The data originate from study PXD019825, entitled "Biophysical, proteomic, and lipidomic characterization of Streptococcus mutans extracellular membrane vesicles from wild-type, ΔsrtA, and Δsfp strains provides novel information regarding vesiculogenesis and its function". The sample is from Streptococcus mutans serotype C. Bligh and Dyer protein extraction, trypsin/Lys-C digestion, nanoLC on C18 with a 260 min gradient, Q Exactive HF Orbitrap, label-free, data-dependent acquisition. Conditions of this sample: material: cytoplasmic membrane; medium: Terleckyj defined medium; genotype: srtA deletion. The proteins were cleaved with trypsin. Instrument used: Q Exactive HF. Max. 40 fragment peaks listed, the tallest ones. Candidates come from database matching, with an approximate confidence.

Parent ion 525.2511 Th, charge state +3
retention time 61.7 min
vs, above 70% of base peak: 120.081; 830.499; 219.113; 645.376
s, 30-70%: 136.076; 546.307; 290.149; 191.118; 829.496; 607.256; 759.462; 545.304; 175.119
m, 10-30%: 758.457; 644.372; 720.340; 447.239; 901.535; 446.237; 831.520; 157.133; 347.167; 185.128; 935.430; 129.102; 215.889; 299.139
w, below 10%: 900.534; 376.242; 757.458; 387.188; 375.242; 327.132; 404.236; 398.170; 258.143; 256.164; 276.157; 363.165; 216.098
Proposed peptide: GAYYAISQLSDEEK - 90%
Mods: none | Elemental formula: C69H104N16O26 | Error: +0.4 ppm | Explained intensity: 16% | Cleavages seen: 4 of 13 | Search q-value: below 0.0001 | Neutral mass: 1572.731 Da
Marked peaks: 129.102 [y1-H2O], 136.076 [imm. Y], 258.143 [y2-H2O], 276.157 [y2], 387.188 [y3-H2O], 607.256 [y5], 720.340 [y6], 935.430 [y8]
Likely co-fragmented peptide: FAALVVVGDR, 2+, precursor 523.80. Ions: 175.119 [y1], 219.113 [b2], 290.149 [b3], 347.167 [y3], 446.237 [y4], 545.304 [y5], 644.372 [y6], 757.458 [b8]